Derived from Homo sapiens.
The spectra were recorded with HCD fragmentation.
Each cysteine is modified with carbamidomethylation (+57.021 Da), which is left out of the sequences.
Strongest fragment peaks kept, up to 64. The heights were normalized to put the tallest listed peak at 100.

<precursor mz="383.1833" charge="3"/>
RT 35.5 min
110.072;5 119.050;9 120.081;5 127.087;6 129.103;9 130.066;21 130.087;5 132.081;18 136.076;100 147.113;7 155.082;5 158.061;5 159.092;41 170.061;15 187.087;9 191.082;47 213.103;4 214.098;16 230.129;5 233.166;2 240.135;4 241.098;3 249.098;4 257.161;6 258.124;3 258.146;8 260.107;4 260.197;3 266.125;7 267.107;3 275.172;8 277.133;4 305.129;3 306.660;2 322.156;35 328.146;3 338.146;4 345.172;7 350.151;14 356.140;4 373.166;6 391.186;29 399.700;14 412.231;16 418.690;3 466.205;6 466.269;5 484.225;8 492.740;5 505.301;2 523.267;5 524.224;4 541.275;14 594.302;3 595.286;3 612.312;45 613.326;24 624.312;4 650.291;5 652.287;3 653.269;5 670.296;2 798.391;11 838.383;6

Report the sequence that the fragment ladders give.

The precursor, m/z 383.1833 with charge state 3+, has neutral mass 1146.528 Da.

y ions in order from the C-terminus, measured from water plus a proton (19.018):
y1 147.113: +128.095 = K
y2 275.172: +128.059 = Q
y3 412.231: +137.059 = H
y4 541.275: +129.044 = E
y5 612.312: +71.037 = A
y6 798.391: +186.079 = W
Taking the last y ion from MH+ leaves 349.14 = a gap that fits W + Y (order open)

From these steps alone: <gap 349.14>WAEHQK.

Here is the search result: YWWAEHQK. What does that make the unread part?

- YW: calculated 349.143, observed 349.14
The whole peptide comes to 1146.525 Da, against 1146.528 measured.

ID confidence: very strong, 99%
Fragment ions: immonium Y at 136.076 | y_5 at 612.312 | immonium W at 159.092 | a_2 at 322.156 | y_6-NH3²⁺ at 391.186 | y_3 at 412.231 | b_2 at 350.151 | y_6²⁺ at 399.700 | y_4 at 541.275 | y_6 at 798.391 | y_1-H2O at 129.103 | y_7-NH3²⁺ at 484.225 | y_2-NH3 at 258.146 | y_2 at 275.172 | internal-WW-CO at 345.172 | internal-HQ at 266.125 | y_1 at 147.113 | y_2-H2O at 257.161 | internal-WW at 373.166 | internal-AEHQ at 466.205 | internal-WA-CO at 230.129 | y_1-NH3 at 130.087 | y_7²⁺ at 492.740 | y_4-H2O at 523.267 | immonium H at 110.072 | internal-EH-H2O at 249.098 | internal-WAEH at 524.224 | internal-AEH at 338.146 | internal-EH at 267.107 | internal-WA at 258.124 | y_5-NH3 at 595.286 | y_5-H2O at 594.302 | y_5²⁺ at 306.660